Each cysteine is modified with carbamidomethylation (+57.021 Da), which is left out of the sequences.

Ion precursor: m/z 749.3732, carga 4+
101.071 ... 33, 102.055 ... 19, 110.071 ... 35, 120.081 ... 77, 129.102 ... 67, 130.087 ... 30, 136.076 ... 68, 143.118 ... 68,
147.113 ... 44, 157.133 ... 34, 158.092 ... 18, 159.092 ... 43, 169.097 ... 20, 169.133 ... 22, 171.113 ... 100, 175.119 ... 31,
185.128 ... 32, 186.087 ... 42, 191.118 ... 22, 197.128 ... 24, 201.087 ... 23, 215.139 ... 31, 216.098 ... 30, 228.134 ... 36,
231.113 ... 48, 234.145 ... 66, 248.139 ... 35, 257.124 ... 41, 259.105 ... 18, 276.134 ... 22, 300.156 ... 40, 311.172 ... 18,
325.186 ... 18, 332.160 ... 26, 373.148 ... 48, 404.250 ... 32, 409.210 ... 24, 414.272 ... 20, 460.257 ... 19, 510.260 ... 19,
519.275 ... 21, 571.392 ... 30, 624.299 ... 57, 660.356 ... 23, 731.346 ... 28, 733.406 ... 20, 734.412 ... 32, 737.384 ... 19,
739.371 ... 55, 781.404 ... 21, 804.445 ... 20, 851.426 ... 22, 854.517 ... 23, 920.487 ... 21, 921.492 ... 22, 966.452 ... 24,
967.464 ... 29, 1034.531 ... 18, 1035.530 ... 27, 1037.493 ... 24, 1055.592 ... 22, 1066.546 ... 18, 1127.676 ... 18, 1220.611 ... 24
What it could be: {"VAELNAYTPVHIHQSPSLADNLSQFDK": "90%"}
Modified residues: none | Calculated mass: 2993.4883 Da | Matched intensity: 40% | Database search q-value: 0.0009 | Species: Neurospora crassa | Measured neutral mass: 2993.464 Da | Stretches of unproven order: V1-A2, L4-L18, S23-Q24, F25-D26
Marked peaks:
101.071 ... 33 "Imm-Q", 102.055 ... 19 "Imm-E", 110.071 ... 35 "Imm-H", 120.081 ... 77 "Imm-F", 129.102 ... 67 "y1-18", 130.087 ... 30 "y1-17", 136.076 ... 68 "Imm-Y", 143.118 ... 68 "a2",
147.113 ... 44 "y1", 157.133 ... 34 "unassigned", 158.092 ... 18 "unassigned", 159.092 ... 43 "unassigned", 169.097 ... 20 "unassigned", 169.133 ... 22 "unassigned", 171.113 ... 100 "b2", 175.119 ... 31 "unassigned",
185.128 ... 32 "unassigned", 186.087 ... 42 "unassigned", 191.118 ... 22 "unassigned", 197.128 ... 24 "unassigned", 201.087 ... 23 "unassigned", 215.139 ... 31 "unassigned", 216.098 ... 30 "unassigned", 228.134 ... 36 "unassigned",
231.113 ... 48 "unassigned", 234.145 ... 66 "unassigned", 248.139 ... 35 "unassigned", 257.124 ... 41 "unassigned", 259.105 ... 18 "unassigned", 276.134 ... 22 "unassigned", 300.156 ... 40 "b3", 311.172 ... 18 "unassigned",
325.186 ... 18 "unassigned", 332.160 ... 26 "unassigned", 373.148 ... 48 "unassigned", 404.250 ... 32 "unassigned", 409.210 ... 24 "y3", 414.272 ... 20 "unassigned", 460.257 ... 19 "unassigned", 510.260 ... 19 "b5-17",
519.275 ... 21 "unassigned", 571.392 ... 30 "unassigned", 624.299 ... 57 "y5", 660.356 ... 23 "unassigned", 731.346 ... 28 "unassigned", 733.406 ... 20 "unassigned", 734.412 ... 32 "unassigned", 737.384 ... 19 "y6",
739.371 ... 55 "unassigned", 781.404 ... 21 "unassigned", 804.445 ... 20 "unassigned", 851.426 ... 22 "y7", 854.517 ... 23 "unassigned", 920.487 ... 21 "unassigned", 921.492 ... 22 "unassigned", 966.452 ... 24 "y8",
967.464 ... 29 "y8 iso1", 1034.531 ... 18 "unassigned", 1035.530 ... 27 "unassigned", 1037.493 ... 24 "y9", 1055.592 ... 22 "unassigned", 1066.546 ... 18 "unassigned", 1127.676 ... 18 "unassigned", 1220.611 ... 24 "b23-18^2"

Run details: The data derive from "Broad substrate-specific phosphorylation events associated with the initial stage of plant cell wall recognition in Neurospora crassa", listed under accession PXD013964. The sample originates from Neurospora crassa. Recorded for this sample: strain: FGSC 2489; genotype: wild type; medium: Vogel's salts, pre-grown on 2% sucrose; treatment: glucomannodextrins; dose: 2 mM; time: 2 minute. The sample was digested using trypsin. Instrument used: Q Exactive.